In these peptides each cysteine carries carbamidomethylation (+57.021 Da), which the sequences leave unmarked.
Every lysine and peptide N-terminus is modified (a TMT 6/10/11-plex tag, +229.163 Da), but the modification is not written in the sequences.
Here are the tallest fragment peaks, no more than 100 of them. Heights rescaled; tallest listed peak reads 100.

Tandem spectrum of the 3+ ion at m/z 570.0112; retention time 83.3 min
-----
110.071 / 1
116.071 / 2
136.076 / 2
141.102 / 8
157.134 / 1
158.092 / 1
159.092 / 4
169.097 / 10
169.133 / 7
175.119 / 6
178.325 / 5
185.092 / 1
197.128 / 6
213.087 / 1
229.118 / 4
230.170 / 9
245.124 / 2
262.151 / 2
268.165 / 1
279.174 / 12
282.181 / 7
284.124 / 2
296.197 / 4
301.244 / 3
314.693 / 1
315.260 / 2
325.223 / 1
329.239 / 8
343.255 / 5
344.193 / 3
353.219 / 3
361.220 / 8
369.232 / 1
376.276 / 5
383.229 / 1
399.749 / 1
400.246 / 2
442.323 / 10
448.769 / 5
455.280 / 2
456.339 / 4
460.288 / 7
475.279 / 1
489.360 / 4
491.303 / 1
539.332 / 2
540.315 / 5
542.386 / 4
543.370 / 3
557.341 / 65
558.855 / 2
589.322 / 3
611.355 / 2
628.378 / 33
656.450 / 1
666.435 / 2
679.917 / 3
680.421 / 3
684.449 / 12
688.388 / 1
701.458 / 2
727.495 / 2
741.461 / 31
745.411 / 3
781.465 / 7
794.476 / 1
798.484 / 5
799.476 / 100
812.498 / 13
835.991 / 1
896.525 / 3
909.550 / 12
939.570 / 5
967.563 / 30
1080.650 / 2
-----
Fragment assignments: y1 (175.119) | y2 (262.151) | y3 (361.220) | y4 (460.288) | y5 (557.341) | y5++ (279.174) | y6 (628.378) | y6++ (314.693) | y7 (741.461) | y8 (812.498) | y9 (909.550) | y9++ (455.280) | b1 (329.239) | b2 (442.323) | b4 (684.449) | b5 (799.476) | b6 (896.525) | b7 (967.563) | b8 (1080.650) | y1-NH3 (158.092) | y2-NH3 (245.124) | y3-NH3 (344.193) | y5-H2O (539.332) | y5-NH3 (540.315) | y6-NH3 (611.355) | b4-H2O (666.435) | b5-H2O (781.465) | a1 (301.244) | a3 (543.370) | a4 (656.450) | a7 (939.570) | internal PA-CO (141.102) | internal PA (169.097) | internal PV-CO (169.133) | internal DP-CO (185.092) | internal PV (197.128) | internal DP (213.087) | internal LD (229.118) | internal APV (268.165) | internal PAL (282.181) | internal DPA (284.124) | internal PVV (296.197) | internal PALA (353.219) | internal PVVS (383.229) | whole tag (230.170)
Potential peptides:
1. VLELDPALAPVVSR (secure)
Elemental formula: C75[13C]4H135N18[15N]O22; Calculated monoisotopic mass: 1707.0134 Da; Share of listed intensity explained: 86%; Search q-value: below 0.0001; Species: Homo sapiens; Stretches of unproven order: E3-L4

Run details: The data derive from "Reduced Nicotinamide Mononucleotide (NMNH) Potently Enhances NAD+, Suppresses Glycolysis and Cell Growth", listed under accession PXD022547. The sample under study is from Homo sapiens. Sample conditions: material: cultured cells. The sample was digested using trypsin. Acquisition: HCD on Orbitrap Fusion Lumos.